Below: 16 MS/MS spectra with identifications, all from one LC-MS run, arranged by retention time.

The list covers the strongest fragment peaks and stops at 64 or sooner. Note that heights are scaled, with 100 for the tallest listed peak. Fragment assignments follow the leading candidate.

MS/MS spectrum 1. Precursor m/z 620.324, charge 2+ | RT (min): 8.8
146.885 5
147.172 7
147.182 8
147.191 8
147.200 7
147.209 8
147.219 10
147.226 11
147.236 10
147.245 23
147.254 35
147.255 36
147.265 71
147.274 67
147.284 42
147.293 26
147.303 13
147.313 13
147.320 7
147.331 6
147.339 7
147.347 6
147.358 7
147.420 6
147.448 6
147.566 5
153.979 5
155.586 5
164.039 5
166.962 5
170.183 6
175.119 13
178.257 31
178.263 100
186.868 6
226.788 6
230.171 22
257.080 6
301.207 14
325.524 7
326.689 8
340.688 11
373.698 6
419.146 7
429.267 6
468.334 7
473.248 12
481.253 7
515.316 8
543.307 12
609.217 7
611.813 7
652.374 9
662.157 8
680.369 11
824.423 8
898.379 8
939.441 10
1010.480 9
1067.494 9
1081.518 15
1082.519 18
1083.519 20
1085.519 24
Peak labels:
175.119,y1
230.171,whole tag
301.207,b1
429.267,b2
473.248,y5
515.316,a3
543.307,b3
611.813,precursor-NH3^2
652.374,a4
680.369,b4
824.423,b6
939.441,y9
Candidate peptides: {"(tmt)-AQNHSGPSGR": "90%"}
Modifications: a TMT 6/10/11-plex tag on the N-terminus
Observed mass: 1238.633 Da

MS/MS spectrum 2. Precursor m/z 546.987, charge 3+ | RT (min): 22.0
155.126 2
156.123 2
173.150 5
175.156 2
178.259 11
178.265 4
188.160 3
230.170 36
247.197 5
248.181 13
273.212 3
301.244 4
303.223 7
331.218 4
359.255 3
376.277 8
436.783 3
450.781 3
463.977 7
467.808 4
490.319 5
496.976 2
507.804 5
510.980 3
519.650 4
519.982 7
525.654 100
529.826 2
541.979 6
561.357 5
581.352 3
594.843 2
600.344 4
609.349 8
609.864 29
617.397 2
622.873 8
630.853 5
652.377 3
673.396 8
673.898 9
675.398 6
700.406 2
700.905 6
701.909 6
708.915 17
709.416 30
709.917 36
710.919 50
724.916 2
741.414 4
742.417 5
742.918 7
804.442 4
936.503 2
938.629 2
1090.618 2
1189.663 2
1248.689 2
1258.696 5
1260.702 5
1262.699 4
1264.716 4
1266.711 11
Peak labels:
230.170,whole tag
303.223,a1
331.218,b1
376.277,y1
490.319,y2
525.654,precursor-CH4SO^3
561.357,y3
581.352,y6^2
675.398,y4
804.442,y5
Candidate peptides: {"(tmt)-TM(ox)K(tmt)ENANK(tmt)": "90%"}
Modifications: a TMT 6/10/11-plex tag on the N-terminus, oxidation on M2, a TMT 6/10/11-plex tag on K3 and a TMT 6/10/11-plex tag on K8
Observed mass: 1637.939 Da

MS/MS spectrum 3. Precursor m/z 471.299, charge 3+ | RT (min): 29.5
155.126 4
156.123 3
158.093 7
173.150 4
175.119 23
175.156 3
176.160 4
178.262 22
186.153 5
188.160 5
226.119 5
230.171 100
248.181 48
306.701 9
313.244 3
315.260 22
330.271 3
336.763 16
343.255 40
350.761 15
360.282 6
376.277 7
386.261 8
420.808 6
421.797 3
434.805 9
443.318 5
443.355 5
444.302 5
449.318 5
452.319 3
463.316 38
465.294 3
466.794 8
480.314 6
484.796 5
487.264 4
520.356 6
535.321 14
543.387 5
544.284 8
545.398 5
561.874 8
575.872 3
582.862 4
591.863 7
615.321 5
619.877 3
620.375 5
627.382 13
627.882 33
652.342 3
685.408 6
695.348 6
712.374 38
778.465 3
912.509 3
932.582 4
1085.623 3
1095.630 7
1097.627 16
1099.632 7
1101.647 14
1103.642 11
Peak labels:
158.093,y1-NH3
175.119,y1
226.119,internal PAG
230.171,whole tag
315.260,a1
343.255,b1
350.761,b2^2
434.805,b4^2
463.316,b5^2
465.294,precursor-H2O^3
487.264,y4
535.321,y8^2
544.284,y5
575.872,b7^2
615.321,y6
695.348,y7-NH3
712.374,y7
Candidate peptides: {"(tmt)-LK(tmt)PAGPQSR": "99%"}
Modifications: a TMT 6/10/11-plex tag on the N-terminus and a TMT 6/10/11-plex tag on K2
Observed mass: 1410.875 Da

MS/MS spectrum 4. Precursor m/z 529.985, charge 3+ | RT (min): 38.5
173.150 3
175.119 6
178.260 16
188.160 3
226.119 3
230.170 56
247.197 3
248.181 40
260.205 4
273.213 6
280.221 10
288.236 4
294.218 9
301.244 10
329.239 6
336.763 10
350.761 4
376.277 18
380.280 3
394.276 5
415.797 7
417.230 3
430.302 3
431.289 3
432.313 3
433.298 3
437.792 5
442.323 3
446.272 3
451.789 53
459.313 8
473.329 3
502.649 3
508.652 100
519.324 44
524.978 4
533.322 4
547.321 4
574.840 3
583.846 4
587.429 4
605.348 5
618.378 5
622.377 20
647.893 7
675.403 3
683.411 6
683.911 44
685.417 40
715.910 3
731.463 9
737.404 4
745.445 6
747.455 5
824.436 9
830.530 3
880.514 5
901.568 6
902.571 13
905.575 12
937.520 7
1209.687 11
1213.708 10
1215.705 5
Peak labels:
230.170,whole tag
294.218,b1^2
350.761,b2^2
376.277,y1
394.276,b3^2
451.789,b4^2
459.313,y2-CH4SO
508.652,precursor-CH4SO^3
533.322,b5^2
587.429,b1
622.377,y3-CH4SO
737.404,y4-CH4SO
824.436,y5-CH4SO
902.571,b4
937.520,y6-CH4SO
Candidate peptides: {"(tmt)-K(tmt)ISDYM(ox)K(tmt)": "90%"}
Modifications: a TMT 6/10/11-plex tag on the N-terminus, a TMT 6/10/11-plex tag on K1, oxidation on M6 and a TMT 6/10/11-plex tag on K7
Observed mass: 1586.933 Da

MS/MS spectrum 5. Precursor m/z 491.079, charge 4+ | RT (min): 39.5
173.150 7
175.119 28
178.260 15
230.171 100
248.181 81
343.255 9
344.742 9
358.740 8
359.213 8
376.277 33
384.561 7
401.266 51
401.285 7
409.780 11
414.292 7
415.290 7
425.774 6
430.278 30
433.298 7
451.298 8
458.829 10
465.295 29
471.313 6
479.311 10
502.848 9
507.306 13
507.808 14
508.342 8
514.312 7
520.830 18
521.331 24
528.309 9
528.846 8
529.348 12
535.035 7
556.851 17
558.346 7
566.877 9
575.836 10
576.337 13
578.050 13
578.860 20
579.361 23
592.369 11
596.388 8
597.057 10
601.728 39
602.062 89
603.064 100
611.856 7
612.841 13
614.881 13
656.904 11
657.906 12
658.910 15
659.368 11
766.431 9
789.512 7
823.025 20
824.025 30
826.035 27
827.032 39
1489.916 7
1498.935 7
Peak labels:
230.171,whole tag
358.740,b2^2
359.213,b1
376.277,y1
479.311,b4^2
502.848,y5^2
520.830,b5-H2O^2
529.348,b8^3
535.035,y8^3
558.346,b6^2
566.877,y6^2
Candidate peptides: {"(tmt)-EK(tmt)IQTGLK(tmt)K(tmt)": "90%"}
Modifications: a TMT 6/10/11-plex tag on the N-terminus, a TMT 6/10/11-plex tag on K2, a TMT 6/10/11-plex tag on K8 and a TMT 6/10/11-plex tag on K9
Observed mass: 1960.287 Da

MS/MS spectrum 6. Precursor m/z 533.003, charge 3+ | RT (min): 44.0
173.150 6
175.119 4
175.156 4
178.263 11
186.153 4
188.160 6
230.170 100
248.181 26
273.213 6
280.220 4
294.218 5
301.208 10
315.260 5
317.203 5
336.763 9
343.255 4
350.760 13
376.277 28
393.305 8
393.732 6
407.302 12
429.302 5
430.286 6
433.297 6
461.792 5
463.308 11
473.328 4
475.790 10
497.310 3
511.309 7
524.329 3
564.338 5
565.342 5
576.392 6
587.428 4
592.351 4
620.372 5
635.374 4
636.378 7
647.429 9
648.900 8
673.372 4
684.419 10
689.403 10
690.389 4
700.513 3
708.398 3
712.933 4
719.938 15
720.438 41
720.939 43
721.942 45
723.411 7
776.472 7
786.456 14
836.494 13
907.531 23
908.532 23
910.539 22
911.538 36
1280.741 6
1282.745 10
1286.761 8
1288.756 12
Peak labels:
230.170,whole tag
273.213,a1
301.208,b1
376.277,y1
463.308,y2
475.790,b4^2
511.309,b5^2
576.392,y3
647.429,y4
648.900,y7^2
776.472,y5
Candidate peptides: {"(tmt)-AYK(tmt)EALSK(tmt)": "90%"}
Modifications: a TMT 6/10/11-plex tag on the N-terminus, a TMT 6/10/11-plex tag on K3 and a TMT 6/10/11-plex tag on K8
Observed mass: 1595.987 Da

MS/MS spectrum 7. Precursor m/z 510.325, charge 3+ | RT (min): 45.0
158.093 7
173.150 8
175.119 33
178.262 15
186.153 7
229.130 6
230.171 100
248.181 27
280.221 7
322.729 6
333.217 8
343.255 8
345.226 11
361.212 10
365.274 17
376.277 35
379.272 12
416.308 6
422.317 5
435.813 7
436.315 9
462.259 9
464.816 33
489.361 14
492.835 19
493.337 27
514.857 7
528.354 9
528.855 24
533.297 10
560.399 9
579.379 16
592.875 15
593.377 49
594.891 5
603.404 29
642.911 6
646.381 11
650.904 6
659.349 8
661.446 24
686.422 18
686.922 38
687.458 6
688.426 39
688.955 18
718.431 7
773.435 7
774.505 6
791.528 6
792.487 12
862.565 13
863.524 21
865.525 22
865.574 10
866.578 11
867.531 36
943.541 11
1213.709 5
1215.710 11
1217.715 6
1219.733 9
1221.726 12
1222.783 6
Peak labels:
158.093,y1-NH3
175.119,y1
229.130,y2-NH3
230.171,whole tag
322.729,b2^2
345.226,y3
379.272,b3^2
435.813,b4^2
492.835,b5^2
528.354,b6^2
592.875,b7^2
659.349,y6
Candidate peptides: {"(tmt)-K(tmt)GLLNAEVAR": "90%"}
Modifications: a TMT 6/10/11-plex tag on the N-terminus and a TMT 6/10/11-plex tag on K1
Observed mass: 1527.953 Da

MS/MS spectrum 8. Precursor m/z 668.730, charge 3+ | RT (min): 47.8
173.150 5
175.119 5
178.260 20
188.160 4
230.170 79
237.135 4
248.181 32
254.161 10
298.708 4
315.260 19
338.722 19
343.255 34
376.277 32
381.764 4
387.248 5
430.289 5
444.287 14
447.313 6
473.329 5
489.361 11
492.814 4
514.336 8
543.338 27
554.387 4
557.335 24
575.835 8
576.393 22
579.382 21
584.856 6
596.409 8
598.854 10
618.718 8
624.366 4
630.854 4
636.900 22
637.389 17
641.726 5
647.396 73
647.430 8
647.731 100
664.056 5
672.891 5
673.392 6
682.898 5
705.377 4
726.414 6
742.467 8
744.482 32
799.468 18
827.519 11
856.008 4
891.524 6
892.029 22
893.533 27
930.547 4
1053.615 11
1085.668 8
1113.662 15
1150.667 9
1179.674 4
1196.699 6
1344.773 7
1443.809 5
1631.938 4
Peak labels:
230.170,whole tag
298.708,b3^2
315.260,a1
338.722,b4-NH3^2
343.255,b1
376.277,y1
387.248,b5-NH3^2
444.287,b6^2
489.361,y2
492.814,b7^2
557.335,b8^2
576.393,y3
579.382,b3-NH3
596.409,b3
630.854,b9^2
647.396,precursor-CH4SO^3
647.430,y4
647.731,precursor-CH4SO^3 iso1
744.482,y5
827.519,y6-CH4SO
891.524,y6
1053.615,y8-CH4SO
1085.668,a8
1113.662,b8
1150.667,y9-CH4SO
1196.699,b9-CH4SO
1344.773,y11-CH4SO
Candidate peptides: {"(tmt)-LPRPPPPEM(ox)PASLK(tmt)": "99%"}
Modifications: a TMT 6/10/11-plex tag on the N-terminus, oxidation on M9 and a TMT 6/10/11-plex tag on K14
Observed mass: 2003.168 Da

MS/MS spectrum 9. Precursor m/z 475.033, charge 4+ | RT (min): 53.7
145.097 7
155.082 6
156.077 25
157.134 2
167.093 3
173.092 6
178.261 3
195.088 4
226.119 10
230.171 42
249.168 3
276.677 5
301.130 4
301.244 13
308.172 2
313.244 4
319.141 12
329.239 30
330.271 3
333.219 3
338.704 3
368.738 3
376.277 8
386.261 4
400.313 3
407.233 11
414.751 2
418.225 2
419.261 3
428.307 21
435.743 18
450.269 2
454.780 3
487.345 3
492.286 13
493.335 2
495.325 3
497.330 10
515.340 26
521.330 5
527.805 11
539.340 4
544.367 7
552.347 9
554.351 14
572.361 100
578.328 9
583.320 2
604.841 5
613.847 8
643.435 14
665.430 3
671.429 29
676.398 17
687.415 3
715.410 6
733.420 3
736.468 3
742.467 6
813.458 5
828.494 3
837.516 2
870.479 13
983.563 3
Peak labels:
145.097,internal AT-CO
155.082,internal AT-H2O
156.077,y1
167.093,internal GH-CO
173.092,internal AT
195.088,internal GH
230.171,whole tag
301.130,y2-H2O
301.244,a1
308.172,internal LGH
319.141,y2
329.239,b1
338.704,y3^2
400.313,a2
407.233,y4^2
428.307,b2
435.743,y5^2
487.345,a3
492.286,y6^2
493.335,internal K(tmt)Y-CO
495.325,internal HK(tmt)
497.330,b3-H2O
515.340,b3
521.330,internal K(tmt)Y
527.805,y7^2
544.367,a4
552.347,internal GHK(tmt)
554.351,b4-H2O
572.361,b4
578.328,y8^2
604.841,y9-H2O^2
613.847,y9^2
643.435,a5
665.430,internal LGHK(tmt)
671.429,b5
676.398,y3
715.410,internal GHK(tmt)Y
742.467,b6
813.458,y4
870.479,y5
983.563,y6
Candidate peptides: {"(tmt)-VVSGVATALGHK(tmt)YH": "99%"}
Modifications: a TMT 6/10/11-plex tag on the N-terminus and a TMT 6/10/11-plex tag on K12
Observed mass: 1896.103 Da

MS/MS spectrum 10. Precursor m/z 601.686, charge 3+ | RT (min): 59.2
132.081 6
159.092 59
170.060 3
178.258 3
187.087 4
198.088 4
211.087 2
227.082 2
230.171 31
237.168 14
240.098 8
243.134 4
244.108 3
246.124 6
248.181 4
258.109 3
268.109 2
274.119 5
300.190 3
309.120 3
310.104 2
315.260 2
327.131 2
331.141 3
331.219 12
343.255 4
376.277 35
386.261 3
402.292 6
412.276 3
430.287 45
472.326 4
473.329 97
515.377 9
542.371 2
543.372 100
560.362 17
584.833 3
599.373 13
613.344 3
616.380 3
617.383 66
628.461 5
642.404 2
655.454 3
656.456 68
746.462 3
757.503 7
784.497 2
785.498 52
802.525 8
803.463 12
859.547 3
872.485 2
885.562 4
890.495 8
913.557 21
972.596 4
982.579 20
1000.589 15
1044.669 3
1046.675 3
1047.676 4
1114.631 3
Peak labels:
159.092,imm(W)
230.171,whole tag
237.168,y2^2
240.098,internal EQ-H2O
243.134,internal IE
244.108,internal WG
246.124,internal SW-CO
258.109,internal EQ
274.119,internal SW
300.190,y4-H2O^2
331.141,internal SWG
331.219,b1
376.277,y1
402.292,a2
412.276,b2-H2O
430.287,b2
473.329,y2
515.377,a3
543.372,b3
560.362,y3
599.373,y4-H2O
617.383,y4
628.461,a4
656.456,b4
757.503,a5
785.498,b5
803.463,y5
872.485,y6-H2O
885.562,a6
890.495,y6
913.557,b6
972.596,a7
982.579,b7-H2O
1000.589,b7
Candidate peptides: {"(tmt)-TVIIEQSWGSPK(tmt)": "99%"}
Modifications: a TMT 6/10/11-plex tag on the N-terminus and a TMT 6/10/11-plex tag on K12
Observed mass: 1802.036 Da

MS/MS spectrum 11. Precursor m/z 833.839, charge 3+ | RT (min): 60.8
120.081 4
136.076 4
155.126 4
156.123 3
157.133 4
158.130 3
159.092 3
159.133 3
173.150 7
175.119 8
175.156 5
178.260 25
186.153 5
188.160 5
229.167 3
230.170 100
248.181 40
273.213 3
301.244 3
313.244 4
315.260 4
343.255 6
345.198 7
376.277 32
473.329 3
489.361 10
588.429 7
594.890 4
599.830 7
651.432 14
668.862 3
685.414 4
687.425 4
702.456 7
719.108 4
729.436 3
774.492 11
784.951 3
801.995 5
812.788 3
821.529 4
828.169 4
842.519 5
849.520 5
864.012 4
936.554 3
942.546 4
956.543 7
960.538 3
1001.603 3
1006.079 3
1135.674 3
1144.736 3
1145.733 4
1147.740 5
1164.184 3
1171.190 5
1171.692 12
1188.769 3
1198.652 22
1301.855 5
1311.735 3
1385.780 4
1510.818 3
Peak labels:
120.081,imm(F)
230.170,whole tag
345.198,b1
376.277,y1
489.361,y2
588.429,y3
594.890,y7^2
599.830,b6^2
651.432,y8^2
702.456,b2
719.108,y13^3
774.492,y5
821.529,a3
828.169,precursor-NH3^3
849.520,b3
936.554,b4
956.543,b11^2
1006.079,b12^2
1188.769,y7
1198.652,b6
1301.855,y8
1311.735,b7
Candidate peptides: {"(tmt)-DK(tmt)FSFDLGK(tmt)GEVIK(tmt)": "99%"}
Modifications: a TMT 6/10/11-plex tag on the N-terminus, a TMT 6/10/11-plex tag on K2, a TMT 6/10/11-plex tag on K9 and a TMT 6/10/11-plex tag on K14
Observed mass: 2498.495 Da

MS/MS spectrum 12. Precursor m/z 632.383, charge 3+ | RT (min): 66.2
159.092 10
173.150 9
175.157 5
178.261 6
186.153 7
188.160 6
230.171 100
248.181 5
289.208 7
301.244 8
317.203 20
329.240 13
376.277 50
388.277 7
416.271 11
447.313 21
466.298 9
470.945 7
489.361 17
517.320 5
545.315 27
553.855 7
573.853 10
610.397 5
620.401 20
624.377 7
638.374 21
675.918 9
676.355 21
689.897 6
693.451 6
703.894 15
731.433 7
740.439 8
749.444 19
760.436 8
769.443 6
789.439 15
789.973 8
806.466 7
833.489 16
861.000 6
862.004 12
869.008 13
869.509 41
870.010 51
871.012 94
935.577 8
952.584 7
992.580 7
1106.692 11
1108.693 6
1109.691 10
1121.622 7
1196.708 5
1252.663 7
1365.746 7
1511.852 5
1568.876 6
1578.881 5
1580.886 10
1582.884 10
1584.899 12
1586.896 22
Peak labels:
230.171,whole tag
289.208,a1
317.203,b1
376.277,y1
388.277,a2
416.271,b2
489.361,y2
517.320,a3
545.315,b3
553.855,y5^2
573.853,b6^2
610.397,y6^2
620.401,y3
638.374,b7^2
675.918,y7^2
676.355,b4
703.894,b8^2
731.433,y4-H2O
740.439,y8^2
749.444,y4
760.436,b9^2
789.439,b5
789.973,y9^2
Candidate peptides: {"(tmt)-SVEMLK(tmt)EMIK(tmt)": "99%"}
Modifications: a TMT 6/10/11-plex tag on the N-terminus, a TMT 6/10/11-plex tag on K6 and a TMT 6/10/11-plex tag on K10
Observed mass: 1894.127 Da

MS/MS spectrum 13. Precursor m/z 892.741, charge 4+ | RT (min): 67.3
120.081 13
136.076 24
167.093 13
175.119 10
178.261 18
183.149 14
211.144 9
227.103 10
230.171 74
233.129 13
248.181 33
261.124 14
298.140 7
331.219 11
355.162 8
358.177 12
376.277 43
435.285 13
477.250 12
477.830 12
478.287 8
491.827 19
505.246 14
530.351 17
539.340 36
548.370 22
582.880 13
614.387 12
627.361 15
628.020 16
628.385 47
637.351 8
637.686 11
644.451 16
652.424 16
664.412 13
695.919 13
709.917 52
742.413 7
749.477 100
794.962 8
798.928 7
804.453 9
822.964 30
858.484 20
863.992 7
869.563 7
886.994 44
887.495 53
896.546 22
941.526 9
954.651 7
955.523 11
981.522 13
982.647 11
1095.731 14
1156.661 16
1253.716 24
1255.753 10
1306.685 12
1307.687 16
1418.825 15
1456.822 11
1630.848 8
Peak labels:
120.081,imm(F)
136.076,imm(Y)
183.149,internal PL-CO
211.144,internal PL
227.103,internal PE
230.171,whole tag
233.129,internal YP-CO
261.124,internal YP
298.140,internal PEA
355.162,internal PEAG
358.177,internal PPY
376.277,y1
435.285,b4^2
491.827,b5^2
505.246,internal PPYF
539.340,y2
548.370,b6^2
627.361,y8^2
628.385,b7^2
637.351,b13^3
637.686,b13^3 iso1
644.451,b2
652.424,y3
709.917,b8^2
749.477,y4
822.964,b10^2
858.484,b11^2
869.563,b4
886.994,b12^2
887.495,b12^2 iso1
896.546,y5
954.651,a5
955.523,b13^2
982.647,b5
1095.731,b6
1156.661,y7
1253.716,y8
1255.753,b7
1418.825,b8
Candidate peptides: {"(tmt)-GK(tmt)PQIIC(cam)YPEAGHYIEPPYFPLYK(tmt)": "99%"}
Modifications: a TMT 6/10/11-plex tag on the N-terminus, a TMT 6/10/11-plex tag on K2, carbamidomethylation on C7 and a TMT 6/10/11-plex tag on K24
Observed mass: 3566.935 Da

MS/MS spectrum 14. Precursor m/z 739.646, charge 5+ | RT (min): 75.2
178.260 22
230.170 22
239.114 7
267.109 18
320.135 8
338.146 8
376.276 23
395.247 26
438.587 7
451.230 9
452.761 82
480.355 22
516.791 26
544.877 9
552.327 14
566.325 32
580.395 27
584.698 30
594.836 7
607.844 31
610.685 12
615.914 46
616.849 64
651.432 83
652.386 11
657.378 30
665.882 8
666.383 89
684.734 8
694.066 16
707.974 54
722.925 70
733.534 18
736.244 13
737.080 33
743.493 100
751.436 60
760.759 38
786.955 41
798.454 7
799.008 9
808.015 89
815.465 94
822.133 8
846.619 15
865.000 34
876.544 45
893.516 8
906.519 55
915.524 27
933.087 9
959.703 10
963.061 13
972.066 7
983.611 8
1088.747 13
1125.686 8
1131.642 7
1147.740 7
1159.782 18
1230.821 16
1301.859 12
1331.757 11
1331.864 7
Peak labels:
230.170,whole tag
239.114,internal HE-CO
267.109,internal HE
320.135,internal HEA-H2O
338.146,internal HEA
376.276,y1
395.247,b3^2
451.230,internal LHEA
452.761,b4^2
480.355,y4^2
516.791,b5^2
544.877,y5^2
566.325,b6^2
580.395,y6^2
584.698,y12^3
607.844,b7-H2O^2
615.914,y7^2
616.849,b7^2
651.432,y8^2
657.378,b8-H2O^2
666.383,b8^2
694.066,b16^3
707.974,y9^2
722.925,b9^2
733.534,y2
736.244,precursor-NH3^5
737.080,b17^3
743.493,y10^2
751.436,b10^2
760.759,b18^3
786.955,b11^2
798.454,b19^3
799.008,y11-H2O^2
808.015,y11^2
815.465,b12^2
822.133,b20^3
846.619,y3
865.000,b13^2
876.544,y12^2
906.519,b14-H2O^2
915.524,b14^2
933.087,y13^2
959.703,y4
963.061,b15-H2O^2
972.066,b15^2
983.611,y14^2
1088.747,y5
1125.686,y18^2
1131.642,b6
1159.782,y6
1230.821,y7
1301.859,y8
1331.757,b8
Candidate peptides: {"(tmt)-SK(tmt)DDQVTVIGAGVTLHEALAAAELLK(tmt)K(tmt)": "99%"}
Modifications: a TMT 6/10/11-plex tag on the N-terminus, a TMT 6/10/11-plex tag on K2, a TMT 6/10/11-plex tag on K26 and a TMT 6/10/11-plex tag on K27
Observed mass: 3693.194 Da

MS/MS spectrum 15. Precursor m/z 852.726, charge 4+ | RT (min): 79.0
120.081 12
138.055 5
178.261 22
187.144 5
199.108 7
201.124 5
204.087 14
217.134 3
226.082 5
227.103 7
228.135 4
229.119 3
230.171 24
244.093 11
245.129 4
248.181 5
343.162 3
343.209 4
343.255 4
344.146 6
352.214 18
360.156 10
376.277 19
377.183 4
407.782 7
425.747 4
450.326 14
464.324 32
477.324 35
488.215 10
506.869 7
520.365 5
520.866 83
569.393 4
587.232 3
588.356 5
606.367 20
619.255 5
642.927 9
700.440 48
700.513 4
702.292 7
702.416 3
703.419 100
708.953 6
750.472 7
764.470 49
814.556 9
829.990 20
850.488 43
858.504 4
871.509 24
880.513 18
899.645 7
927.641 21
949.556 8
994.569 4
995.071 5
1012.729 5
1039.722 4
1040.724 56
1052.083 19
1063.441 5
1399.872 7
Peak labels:
120.081,imm(F)
199.108,internal PE-CO
201.124,internal ID-CO
217.134,internal PF-CO
227.103,internal PE
228.135,internal NI
229.119,internal ID
230.171,whole tag
244.093,internal DQ
245.129,internal PF
343.162,internal DLN
343.209,y4-H2O^2
343.255,b1
344.146,internal IDD
352.214,y4^2
360.156,internal PFD
376.277,y1
407.782,b3^2
425.747,y5^2
464.324,b4^2
477.324,y2
488.215,internal PFDQ
520.866,b5^2
569.393,b6^2
588.356,y3-H2O
606.367,y3
619.255,internal PFDQM
642.927,b7^2
700.440,b8^2
700.513,b2
703.419,y4
764.470,b9^2
814.556,b3
829.990,b10^2
850.488,y5
871.509,b11-H2O^2
880.513,b11^2
899.645,a4
927.641,b4
949.556,y6
994.569,b13^2
995.071,b13^2 iso1
1012.729,a5
1040.724,b5
1052.083,b14^2
1399.872,b8
Candidate peptides: {"(tmt)-IK(tmt)NIIPFDQMTIDDLNEVFPETK(tmt)": "99%"}
Modifications: a TMT 6/10/11-plex tag on the N-terminus, a TMT 6/10/11-plex tag on K2 and a TMT 6/10/11-plex tag on K23
Observed mass: 3406.875 Da

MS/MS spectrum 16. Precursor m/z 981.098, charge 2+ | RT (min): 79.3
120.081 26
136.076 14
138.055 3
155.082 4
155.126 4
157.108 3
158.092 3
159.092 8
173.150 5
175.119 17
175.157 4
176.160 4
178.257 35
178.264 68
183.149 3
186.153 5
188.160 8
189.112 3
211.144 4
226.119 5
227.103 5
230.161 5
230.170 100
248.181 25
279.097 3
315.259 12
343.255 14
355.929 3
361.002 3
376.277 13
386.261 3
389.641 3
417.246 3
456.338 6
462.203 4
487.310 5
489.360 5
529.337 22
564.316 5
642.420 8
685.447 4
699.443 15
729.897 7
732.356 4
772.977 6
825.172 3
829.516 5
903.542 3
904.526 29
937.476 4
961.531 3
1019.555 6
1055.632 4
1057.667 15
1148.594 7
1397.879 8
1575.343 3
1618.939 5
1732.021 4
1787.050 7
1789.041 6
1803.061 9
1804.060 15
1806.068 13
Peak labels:
120.081,imm(F)
157.108,y1-H2O
158.092,y1-NH3
175.119,y1
230.170,whole tag
315.259,a1
343.255,b1
417.246,y3
456.338,b2
564.316,y4
642.420,b7^2
699.443,b8^2
772.977,b9^2
829.516,b10^2
904.526,y7
1019.555,y8
1057.667,b5
1148.594,y9
1397.879,b8
1618.939,y11
Candidate peptides: {"(tmt)-ILK(tmt)EDILNFLER": "99%"}
Modifications: a TMT 6/10/11-plex tag on the N-terminus and a TMT 6/10/11-plex tag on K3
Observed mass: 1960.181 Da

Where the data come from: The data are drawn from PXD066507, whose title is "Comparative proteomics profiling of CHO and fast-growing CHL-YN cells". This one is from Cricetulus griseus. Sample details: tmt channels: CHO-K1-IgG cells, CHL-YN-IgG cells, lung tissue (triplicates); fraction: 24. The peptides come from proteins digested with trypsin. The fragmentation method was HCD, and the measurements were made on Orbitrap Fusion Lumos.